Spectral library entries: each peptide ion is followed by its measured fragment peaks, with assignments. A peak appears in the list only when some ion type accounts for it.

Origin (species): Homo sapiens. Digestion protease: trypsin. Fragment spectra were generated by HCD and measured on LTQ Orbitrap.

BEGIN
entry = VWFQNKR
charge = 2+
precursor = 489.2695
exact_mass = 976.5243
(120.08) 100 imm(F)
(159.09) 5 imm(W)
(175.12) 10 y(1)
(258.16) 12 a(2)
(286.16) 10 b(2)
(346.70) 5 y(5)++
(417.26) 2 y(3)
(431.23) 4 y(6)-NH3++
(439.74) 11 y(6)++
(545.32) 10 y(4)
(675.36) 3 y(5)-NH3
(692.39) 48 y(5)
(878.47) 7 y(6)
END
Estimated confidence: very high, 98%

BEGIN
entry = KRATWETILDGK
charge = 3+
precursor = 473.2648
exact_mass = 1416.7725
(129.10) 58 y(1)-H2O
(159.09) 51 imm(W)
(186.12) 20 y(2)-H2O
(187.11) 33 y(2)-NH3
(204.13) 100 y(2)
(319.16) 46 y(3)
(322.19) 30 b(5)++
(432.25) 75 y(4)
(437.23) 25 b(7)++
(545.33) 36 y(5)
(646.38) 57 y(6)
(855.45) 34 b(7)-H2O
END
Estimated confidence: very high, 99%

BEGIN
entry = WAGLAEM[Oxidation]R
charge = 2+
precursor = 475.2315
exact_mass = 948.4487
(159.09) 91 imm(W)
(175.12) 12 y(1)
(230.13) 41 a(2)
(258.13) 14 b(2)
(258.16) 12 y(2)-CH4SO
(315.15) 14 b(3)
(322.16) 10 y(2)
(387.20) 8 y(3)-CH4SO
(451.20) 11 y(3)
(458.24) 23 y(4)-CH4SO
(466.72) 10 parent-NH3++
(522.24) 37 y(4)
(571.32) 20 y(5)-CH4SO
(628.35) 100 y(6)-CH4SO
(635.33) 19 y(5)
(692.35) 72 y(6)
(699.38) 74 y(7)-CH4SO
(763.38) 54 y(7)
END
Estimated confidence: very high, 99%

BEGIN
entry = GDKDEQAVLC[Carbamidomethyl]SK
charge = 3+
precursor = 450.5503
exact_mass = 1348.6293
(129.10) 46 y(1)-H2O
(130.09) 16 y(1)-NH3
(147.11) 32 y(1)
(234.15) 41 y(2)
(394.18) 64 y(3)
(416.18) 18 b(4)
(507.26) 100 y(4)
(527.22) 9 b(5)-H2O
(545.22) 17 b(5)
(606.33) 40 y(5)
(677.37) 21 y(6)
(727.29) 11 b(7)-NH3
(744.32) 15 b(7)
END
Estimated confidence: very high, 99%

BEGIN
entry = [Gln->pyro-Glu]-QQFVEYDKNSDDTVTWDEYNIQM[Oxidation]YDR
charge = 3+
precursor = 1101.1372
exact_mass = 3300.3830
(120.08) 26 imm(F)
(159.09) 65 imm(W)
(175.12) 32 y(1)
(260.14) 31 internal-TW-CO
(288.14) 28 internal-TW
(290.15) 25 y(2)
(387.17) 100 b(3)
(403.17) 30 internal-TWD
(453.21) 22 y(3)
(486.24) 72 b(4)
(600.25) 36 y(4)
(728.31) 92 y(5)
(841.39) 48 y(6)
(955.44) 73 y(7)
(1118.50) 45 y(8)
(1247.54) 48 y(9)
(1362.58) 43 y(10)
(1652.71) 31 b(14)
END
Estimated confidence: very high, 99%